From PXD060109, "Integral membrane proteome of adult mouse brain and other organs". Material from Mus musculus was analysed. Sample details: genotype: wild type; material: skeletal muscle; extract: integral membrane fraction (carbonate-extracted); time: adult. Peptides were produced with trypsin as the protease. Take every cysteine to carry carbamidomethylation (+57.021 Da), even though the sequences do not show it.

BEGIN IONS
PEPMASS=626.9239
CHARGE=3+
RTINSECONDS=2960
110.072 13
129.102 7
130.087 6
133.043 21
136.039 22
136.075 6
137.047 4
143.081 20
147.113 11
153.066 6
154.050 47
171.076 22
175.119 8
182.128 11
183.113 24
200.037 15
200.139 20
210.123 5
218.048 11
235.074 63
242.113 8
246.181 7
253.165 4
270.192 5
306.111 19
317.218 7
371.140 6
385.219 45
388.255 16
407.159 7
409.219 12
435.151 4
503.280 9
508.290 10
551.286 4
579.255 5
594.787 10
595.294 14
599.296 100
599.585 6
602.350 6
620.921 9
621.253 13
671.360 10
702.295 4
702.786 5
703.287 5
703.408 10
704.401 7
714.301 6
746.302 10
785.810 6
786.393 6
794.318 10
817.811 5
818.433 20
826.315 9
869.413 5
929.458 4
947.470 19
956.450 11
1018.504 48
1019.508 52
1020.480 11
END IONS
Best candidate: QVCSSCHSM(+15.99)DYVAYR
Confidence: 0.99
Other possibilities: n/a
Mods: oxidation on M9
Molecular formula: C76H115N23O27S3
Precursor mass error: +0.2 ppm
Share of listed intensity explained: 21%
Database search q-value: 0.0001
Taxon: Mus musculus
Order not shown by the fragments: Q1-V2, S5-C6, H7-Y11, A13-Y14
Annotated peaks: immonium C(cam) = 133.043, a(2) = 200.139, p-NH3(3+) = 621.253, immonium H = 110.072, y(3) = 409.219, y(8)-CH4SO = 956.450, y(12)(2+) = 746.302, y(13)-CH4SO(2+) = 794.318, y(4) = 508.290, p-H2O(3+) = 620.921, y(13)(2+) = 826.315, y(1) = 175.119, b(3)-NH3 = 371.140, immonium Y = 136.075, y(12)-CH4SO(2+) = 714.301, y(9)(2+) = 579.255, y(7)-CH4SO = 869.413, y(11)(2+) 13C = 703.287, y(11)(2+) = 702.786, b(2)-H2O = 210.123, y(13)-NH3(2+) = 817.811
Likely interfering peptide: SM(+15.99)AEDTVDAAVK (2+), giving y(1) = 147.113, b(2) = 235.074, y(2) = 246.181, b(3) = 306.111, y(3) = 317.218, y(4) = 388.255, b(4) = 435.151, y(5) = 503.280, y(6) = 602.350, y(9) = 947.470, y(10) = 1018.504